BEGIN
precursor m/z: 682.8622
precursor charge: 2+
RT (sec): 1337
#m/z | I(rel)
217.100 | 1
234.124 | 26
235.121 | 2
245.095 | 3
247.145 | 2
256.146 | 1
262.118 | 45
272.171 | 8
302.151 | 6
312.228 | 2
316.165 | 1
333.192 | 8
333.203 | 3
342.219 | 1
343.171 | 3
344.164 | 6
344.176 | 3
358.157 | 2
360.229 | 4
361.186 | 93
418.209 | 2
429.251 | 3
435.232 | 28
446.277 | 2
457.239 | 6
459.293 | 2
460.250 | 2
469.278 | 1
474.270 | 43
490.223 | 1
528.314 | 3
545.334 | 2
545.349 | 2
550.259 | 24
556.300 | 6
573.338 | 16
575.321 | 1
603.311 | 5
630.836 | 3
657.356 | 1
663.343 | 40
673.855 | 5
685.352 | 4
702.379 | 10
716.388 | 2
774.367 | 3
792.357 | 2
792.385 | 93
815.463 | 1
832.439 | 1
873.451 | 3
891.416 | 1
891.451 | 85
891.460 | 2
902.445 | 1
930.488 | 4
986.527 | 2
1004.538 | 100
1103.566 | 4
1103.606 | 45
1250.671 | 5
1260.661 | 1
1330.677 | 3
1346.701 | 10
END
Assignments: 234.124 a(2); 247.145 internal FV; 262.118 b(2); 272.171 y(2); 312.228 internal VLV; 333.192 a(3); 343.171 b(3)-H2O; 358.157 internal ELD; 360.229 internal FVL; 361.186 b(3); 418.209 y(3)-NH3; 435.232 y(3); 446.277 a(4); 457.239 b(4)-NH3; 459.293 internal FVLV; 474.270 b(4); 550.259 y(4); 573.338 b(5); 663.343 y(5); 673.855 parent-H2O²⁺; 685.352 b(6)-NH3; 702.379 b(6); 792.385 y(6); 815.463 b(7); 873.451 y(7)-H2O; 891.460 y(7); 930.488 b(8); 986.527 y(8)-H2O; 1004.538 y(8); 1103.606 y(9); 1250.671 y(10)
Top hit: NFVLVELDYPR
Estimated confidence: 99%
PTMs: none; Molecular formula: C64H97N15O18; Precursor error: -2.7 ppm; Explained intensity: 79%; Backbone bonds with an ion: 9 of 10; From protein: Thioredoxin domain (Amuc_0147, B2ULU7); Taxon: Akkermansia muciniphila; Neutral mass: 1363.710 Da; Order taken from the database: P10-R11

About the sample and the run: Organism of origin: Akkermansia muciniphila ATCC BAA-835. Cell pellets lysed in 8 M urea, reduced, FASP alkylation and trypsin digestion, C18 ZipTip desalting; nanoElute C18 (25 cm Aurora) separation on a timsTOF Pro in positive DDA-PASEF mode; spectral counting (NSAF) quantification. Conditions of this sample: strain: ATCC BAA-835; treatment: monoculture; medium: BHI base medium; material: cell pellet; time: 24 h. Digestion of the proteins employed trypsin. The experiment used timsTOF Pro as its mass spectrometer.